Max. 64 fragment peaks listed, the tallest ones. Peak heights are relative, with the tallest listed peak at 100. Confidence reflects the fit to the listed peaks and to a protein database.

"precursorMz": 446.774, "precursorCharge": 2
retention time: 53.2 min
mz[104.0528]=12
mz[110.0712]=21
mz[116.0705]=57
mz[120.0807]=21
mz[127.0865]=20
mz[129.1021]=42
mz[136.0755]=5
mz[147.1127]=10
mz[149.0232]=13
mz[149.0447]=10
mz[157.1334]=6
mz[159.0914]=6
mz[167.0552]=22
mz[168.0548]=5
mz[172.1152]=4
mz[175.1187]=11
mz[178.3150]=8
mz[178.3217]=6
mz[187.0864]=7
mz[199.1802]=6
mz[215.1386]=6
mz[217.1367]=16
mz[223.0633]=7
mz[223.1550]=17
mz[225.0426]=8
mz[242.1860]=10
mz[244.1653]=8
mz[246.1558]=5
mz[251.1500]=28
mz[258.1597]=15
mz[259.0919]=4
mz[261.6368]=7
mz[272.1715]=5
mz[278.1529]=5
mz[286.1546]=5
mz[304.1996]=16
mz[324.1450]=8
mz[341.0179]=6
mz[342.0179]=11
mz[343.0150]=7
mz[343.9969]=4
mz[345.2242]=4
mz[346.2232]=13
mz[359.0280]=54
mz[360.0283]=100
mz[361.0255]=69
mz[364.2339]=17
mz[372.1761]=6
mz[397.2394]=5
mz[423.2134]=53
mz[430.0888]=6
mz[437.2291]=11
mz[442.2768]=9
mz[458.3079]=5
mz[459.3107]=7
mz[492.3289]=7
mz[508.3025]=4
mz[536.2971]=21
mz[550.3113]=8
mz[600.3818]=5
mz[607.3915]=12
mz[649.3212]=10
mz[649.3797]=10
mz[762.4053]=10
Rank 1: VWHIIKP (0.95)
PTMs: none
Molecular formula: C45H69N11O8
Monoisotopic mass: 891.5331 Da
Share of listed intensity explained: 30%
Cleavages seen: 6 of 6
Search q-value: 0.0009
Peak identities:
mz[104.0528]=12 (none)
mz[110.0712]=21 (H immonium)
mz[116.0705]=57 (y1)
mz[120.0807]=21 (none)
mz[127.0865]=20 (none)
mz[129.1021]=42 (none)
mz[136.0755]=5 (none)
mz[147.1127]=10 (none)
mz[149.0232]=13 (none)
mz[149.0447]=10 (none)
mz[157.1334]=6 (none)
mz[159.0914]=6 (W immonium)
mz[167.0552]=22 (none)
mz[168.0548]=5 (none)
mz[172.1152]=4 (none)
mz[175.1187]=11 (none)
mz[178.3150]=8 (none)
mz[178.3217]=6 (none)
mz[187.0864]=7 (none)
mz[199.1802]=6 (none)
mz[215.1386]=6 (none)
mz[217.1367]=16 (none)
mz[223.0633]=7 (none)
mz[223.1550]=17 (none)
mz[225.0426]=8 (none)
mz[242.1860]=10 (none)
mz[244.1653]=8 (y2)
mz[246.1558]=5 (none)
mz[251.1500]=28 (none)
mz[258.1597]=15 (a2)
mz[259.0919]=4 (none)
mz[261.6368]=7 (none)
mz[272.1715]=5 (none)
mz[278.1529]=5 (none)
mz[286.1546]=5 (b2)
mz[304.1996]=16 (y5^2+)
mz[324.1450]=8 (none)
mz[341.0179]=6 (none)
mz[342.0179]=11 (none)
mz[343.0150]=7 (none)
mz[343.9969]=4 (none)
mz[345.2242]=4 (none)
mz[346.2232]=13 (none)
mz[359.0280]=54 (none)
mz[360.0283]=100 (none)
mz[361.0255]=69 (none)
mz[364.2339]=17 (HII internal)
mz[372.1761]=6 (none)
mz[397.2394]=5 (y6^2+)
mz[423.2134]=53 (b3)
mz[430.0888]=6 (none)
mz[437.2291]=11 (WHI internal)
mz[442.2768]=9 (none)
mz[458.3079]=5 (none)
mz[459.3107]=7 (none)
mz[492.3289]=7 (HIIK internal)
mz[508.3025]=4 (a4)
mz[536.2971]=21 (b4)
mz[550.3113]=8 (WHII internal)
mz[600.3818]=5 (none)
mz[607.3915]=12 (y5)
mz[649.3212]=10 (none)
mz[649.3797]=10 (b5)
mz[762.4053]=10 (none)

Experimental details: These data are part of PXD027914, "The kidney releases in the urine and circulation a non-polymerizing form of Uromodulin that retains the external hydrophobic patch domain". Sample conditions: organism: Homo sapiens; method: Orbitrap Fusion Lumos, trypsin digest, EThcD. The proteins underwent trypsin digestion. Ions fragmented via HCD.